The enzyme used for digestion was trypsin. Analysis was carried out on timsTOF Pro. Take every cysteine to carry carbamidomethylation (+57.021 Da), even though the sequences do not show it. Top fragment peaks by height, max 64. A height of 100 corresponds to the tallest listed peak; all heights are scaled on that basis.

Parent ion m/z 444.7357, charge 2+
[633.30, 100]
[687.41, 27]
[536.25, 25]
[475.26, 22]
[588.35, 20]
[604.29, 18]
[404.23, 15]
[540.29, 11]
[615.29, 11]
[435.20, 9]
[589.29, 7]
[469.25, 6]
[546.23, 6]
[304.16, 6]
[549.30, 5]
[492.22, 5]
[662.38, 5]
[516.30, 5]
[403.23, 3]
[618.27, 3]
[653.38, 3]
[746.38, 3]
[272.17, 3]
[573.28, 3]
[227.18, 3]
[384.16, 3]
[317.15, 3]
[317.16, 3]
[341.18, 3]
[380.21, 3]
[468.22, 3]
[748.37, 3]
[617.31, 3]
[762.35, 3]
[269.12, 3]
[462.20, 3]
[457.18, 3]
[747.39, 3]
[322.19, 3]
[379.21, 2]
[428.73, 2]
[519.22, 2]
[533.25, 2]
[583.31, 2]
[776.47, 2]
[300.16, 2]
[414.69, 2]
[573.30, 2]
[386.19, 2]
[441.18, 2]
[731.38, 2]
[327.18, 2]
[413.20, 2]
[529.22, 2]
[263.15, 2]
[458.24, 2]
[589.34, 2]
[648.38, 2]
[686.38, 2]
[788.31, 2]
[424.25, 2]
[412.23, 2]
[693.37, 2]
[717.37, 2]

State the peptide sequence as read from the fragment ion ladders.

With a charge of 2+, the precursor at m/z 444.7357 amounts to 887.457 Da as a neutral molecule.

y ions: C-terminus first, starting mass water plus a proton (19.018):
y2 304.16: +285.14 = tentatively E + R, or V + W, order unknown
y3 435.20: +131.04 = M
y4 536.25: +101.05 = T
y5 633.30: +97.05 = P
y6 746.38: +113.08 = L/I
The whole peptide (MH+) lies 142.08 above the last y ion, matching possibly A + A

Partial sequence: [142.08 Da]LPTM[285.14 Da]. Any L could be I.

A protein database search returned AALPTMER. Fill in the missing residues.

AA accounts for the 142.08 gap (calc. 142.074).
ER accounts for the 285.14 gap (calc. 285.144).
The peptide's calculated mass is 887.453 Da.

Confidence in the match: confident
Ion assignments:
  304.16 y2
  317.15 y5 2+
  435.20 y3
  519.22 y4-NH3
  536.25 y4
  615.29 y5-H2O
  633.30 y5
  746.38 y6